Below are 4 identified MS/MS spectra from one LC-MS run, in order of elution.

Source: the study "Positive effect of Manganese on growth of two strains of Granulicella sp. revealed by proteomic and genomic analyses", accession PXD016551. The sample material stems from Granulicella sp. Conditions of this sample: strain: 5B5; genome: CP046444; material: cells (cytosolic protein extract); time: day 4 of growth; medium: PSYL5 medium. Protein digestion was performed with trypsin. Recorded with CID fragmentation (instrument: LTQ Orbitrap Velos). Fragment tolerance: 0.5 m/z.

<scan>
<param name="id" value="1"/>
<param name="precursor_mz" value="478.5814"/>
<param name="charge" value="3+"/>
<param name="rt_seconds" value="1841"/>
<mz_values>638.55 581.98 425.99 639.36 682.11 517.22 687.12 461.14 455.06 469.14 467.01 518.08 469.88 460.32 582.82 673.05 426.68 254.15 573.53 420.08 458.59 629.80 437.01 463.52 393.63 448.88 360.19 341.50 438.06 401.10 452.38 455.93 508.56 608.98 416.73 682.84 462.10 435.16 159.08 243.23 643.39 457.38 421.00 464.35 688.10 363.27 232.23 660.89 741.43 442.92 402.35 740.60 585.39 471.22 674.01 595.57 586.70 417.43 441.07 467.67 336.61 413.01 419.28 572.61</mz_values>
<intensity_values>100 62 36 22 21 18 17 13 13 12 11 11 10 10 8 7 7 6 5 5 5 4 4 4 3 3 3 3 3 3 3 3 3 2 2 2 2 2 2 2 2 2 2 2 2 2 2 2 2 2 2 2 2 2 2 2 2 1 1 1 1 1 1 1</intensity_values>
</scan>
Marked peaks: 461.14 -> y4; 416.73 -> y7++ +LEE; 460.32 -> y8++ +S; 517.22 -> y9++ +N; 581.98 -> y10++ +E; 638.55 -> y11++ +L; 425.99 -> y11+++; 682.11 -> y12++ +S; 455.06 -> y12+++; 159.08 -> b2 +AS; 401.10 -> b4 +LE; 254.15 -> b3-H2O; 462.10 -> y4 isotope
Proposed peptides:
1) ASLENSLEETKGR, probability 95%
Calculated monoisotopic mass: 1432.7158 Da

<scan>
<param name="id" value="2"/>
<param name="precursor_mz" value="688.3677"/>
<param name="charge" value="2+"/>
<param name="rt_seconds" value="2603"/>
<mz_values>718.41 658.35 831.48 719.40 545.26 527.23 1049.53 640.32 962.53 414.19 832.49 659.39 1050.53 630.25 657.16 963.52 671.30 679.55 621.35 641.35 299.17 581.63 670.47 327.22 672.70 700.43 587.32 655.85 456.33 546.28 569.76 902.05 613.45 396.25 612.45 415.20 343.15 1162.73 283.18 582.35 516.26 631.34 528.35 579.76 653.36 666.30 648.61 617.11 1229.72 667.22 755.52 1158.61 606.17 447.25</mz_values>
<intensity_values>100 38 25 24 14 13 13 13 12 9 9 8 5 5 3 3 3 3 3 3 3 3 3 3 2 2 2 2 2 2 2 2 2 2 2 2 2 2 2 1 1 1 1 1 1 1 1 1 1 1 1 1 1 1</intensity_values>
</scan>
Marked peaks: 447.25 -> y5; 621.35 -> y7 +SS; 718.41 -> y8 +P; 831.48 -> y9 +I; 962.53 -> y10 +M; 1049.53 -> y11 +S; 327.22 -> b4; 414.19 -> b5 +S; 545.26 -> b6 +M; 658.35 -> b7 +I; 1158.61 -> b13; 700.43 -> y8-H2O; 527.23 -> b6-H2O; 640.32 -> b7-H2O; 299.17 -> a4; 679.55 -> prec-H2O++; 415.20 -> b5 isotope; 528.35 -> b6-H2O isotope; 546.28 -> b6 isotope; 659.39 -> b7 isotope; 719.40 -> y8 isotope; 832.49 -> y9 isotope; 963.52 -> y10 isotope; 1050.53 -> y11 isotope
Proposed peptides:
1) AAALSMIPSSTGAAK, probability 99%
Calculated monoisotopic mass: 1374.7177 Da

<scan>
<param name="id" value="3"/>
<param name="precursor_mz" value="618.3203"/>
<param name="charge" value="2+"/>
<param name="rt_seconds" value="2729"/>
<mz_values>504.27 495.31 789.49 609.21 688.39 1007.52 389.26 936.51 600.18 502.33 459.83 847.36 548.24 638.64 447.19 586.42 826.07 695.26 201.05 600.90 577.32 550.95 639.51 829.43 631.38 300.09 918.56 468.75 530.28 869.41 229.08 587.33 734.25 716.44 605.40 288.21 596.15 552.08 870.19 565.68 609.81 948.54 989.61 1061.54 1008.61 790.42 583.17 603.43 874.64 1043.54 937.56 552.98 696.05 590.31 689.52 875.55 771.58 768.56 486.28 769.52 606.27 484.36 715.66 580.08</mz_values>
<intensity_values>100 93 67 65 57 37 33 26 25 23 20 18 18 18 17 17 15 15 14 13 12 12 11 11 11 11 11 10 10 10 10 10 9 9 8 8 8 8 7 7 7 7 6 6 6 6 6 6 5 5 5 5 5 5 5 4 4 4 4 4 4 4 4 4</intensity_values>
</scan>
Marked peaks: 288.21 -> y2 +LR; 389.26 -> y3 +T; 502.33 -> y4 +I; 631.38 -> y5 +E; 688.39 -> y6 +G; 789.49 -> y7 +T; 936.51 -> y8 +M(+15.99); 468.75 -> y8++; 1007.52 -> y9 +A; 504.27 -> y9++; 229.08 -> b2 +DI; 300.09 -> b3 +A; 447.19 -> b4 +M(+15.99); 548.24 -> b5 +T; 605.40 -> b6 +G; 734.25 -> b7 +E; 847.36 -> b8 +I; 948.54 -> b9 +T; 1061.54 -> b10 +L; 484.36 -> y4-H2O; 771.58 -> y7-H2O; 918.56 -> y8-H2O; 989.61 -> y9-H2O; 495.31 -> y9-H2O++; 530.28 -> b5-H2O; 829.43 -> b8-H2O; 1043.54 -> b10-H2O; 201.05 -> a2; 609.21 -> prec-H2O++; 606.27 -> b6 isotope; 689.52 -> y6 isotope; 790.42 -> y7 isotope; 937.56 -> y8 isotope; 1008.61 -> y9 isotope
Proposed peptides:
1) DIAM(+15.99)TGEITLR, probability 99%
Calculated monoisotopic mass: 1234.6227 Da

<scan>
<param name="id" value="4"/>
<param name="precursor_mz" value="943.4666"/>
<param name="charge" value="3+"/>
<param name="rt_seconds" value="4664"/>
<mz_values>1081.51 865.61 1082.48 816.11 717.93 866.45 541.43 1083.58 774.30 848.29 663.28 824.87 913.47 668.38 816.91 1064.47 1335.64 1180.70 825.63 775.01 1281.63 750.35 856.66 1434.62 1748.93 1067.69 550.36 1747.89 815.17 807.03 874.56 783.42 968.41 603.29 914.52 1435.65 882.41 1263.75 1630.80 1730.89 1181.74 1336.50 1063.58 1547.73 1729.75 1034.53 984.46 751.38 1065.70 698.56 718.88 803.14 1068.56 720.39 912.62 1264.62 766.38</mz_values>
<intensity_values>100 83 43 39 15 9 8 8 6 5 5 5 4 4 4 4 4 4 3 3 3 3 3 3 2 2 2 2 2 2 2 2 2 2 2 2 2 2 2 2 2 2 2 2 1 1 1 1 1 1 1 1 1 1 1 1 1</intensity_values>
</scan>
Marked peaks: 750.35 -> y6; 913.47 -> y7 +Y; 1081.51 -> y9 +PA; 541.43 -> y9++; 1180.70 -> y10 +V; 1281.63 -> y11 +T; 550.36 -> b5; 663.28 -> b6 +L; 848.29 -> b8 +GQ; 1335.64 -> b13; 668.38 -> b13++; 1434.62 -> b14 +V; 717.93 -> b14++; 1547.73 -> b15 +I; 824.87 -> b16++ +T; 1747.89 -> b17 +V; 1064.47 -> y9-NH3; 816.11 -> b16-H2O++; 865.61 -> b17-H2O++; 751.38 -> y6 isotope; 914.52 -> y7 isotope; 1082.48 -> y9 isotope; 1181.74 -> y10 isotope; 1336.50 -> b13 isotope; 1435.65 -> b14 isotope; 1748.93 -> b17 isotope
Proposed peptides:
1) AAEDYLGQSVTEAVITVPAYFNDAQR, probability 99%
Calculated monoisotopic mass: 2827.3665 Da